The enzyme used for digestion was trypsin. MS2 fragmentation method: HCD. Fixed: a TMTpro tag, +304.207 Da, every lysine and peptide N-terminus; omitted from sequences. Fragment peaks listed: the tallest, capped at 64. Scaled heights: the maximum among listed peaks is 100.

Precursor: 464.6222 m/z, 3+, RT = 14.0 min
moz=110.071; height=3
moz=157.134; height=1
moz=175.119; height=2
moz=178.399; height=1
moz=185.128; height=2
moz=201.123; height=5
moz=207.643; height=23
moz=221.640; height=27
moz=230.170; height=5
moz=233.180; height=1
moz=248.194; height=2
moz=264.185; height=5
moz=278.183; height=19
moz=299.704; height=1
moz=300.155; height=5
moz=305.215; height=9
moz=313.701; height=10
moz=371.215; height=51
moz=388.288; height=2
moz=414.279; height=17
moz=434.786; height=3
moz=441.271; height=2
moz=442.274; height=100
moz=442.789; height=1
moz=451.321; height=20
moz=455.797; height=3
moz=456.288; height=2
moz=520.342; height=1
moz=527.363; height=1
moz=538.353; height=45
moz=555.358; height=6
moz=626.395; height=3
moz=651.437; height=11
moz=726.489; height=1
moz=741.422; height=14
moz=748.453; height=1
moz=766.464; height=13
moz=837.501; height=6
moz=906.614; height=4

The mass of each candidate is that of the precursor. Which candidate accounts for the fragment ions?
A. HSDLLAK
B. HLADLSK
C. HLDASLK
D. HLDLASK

Answer: B
Tally of matched b and y ions: 3 for A, 13 for B, 9 for C and 7 for D.

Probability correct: 0.99
Fragment annotation:
442.274 → b1
371.215 → b4++
538.353 → y2
221.640 → b1++
451.321 → y1
278.183 → b2++
414.279 → a1
741.422 → b4
766.464 → y4
651.437 → y3
313.701 → b3++
305.215 → cleaved tag
555.358 → b2
837.501 → y5
300.155 → int(LAD)
201.123 → int(LS)
626.395 → b3
110.071 → H immonium
185.128 → int(LA)
157.134 → int(LA-CO)
520.342 → y2-H2O
527.363 → a2
748.453 → y4-H2O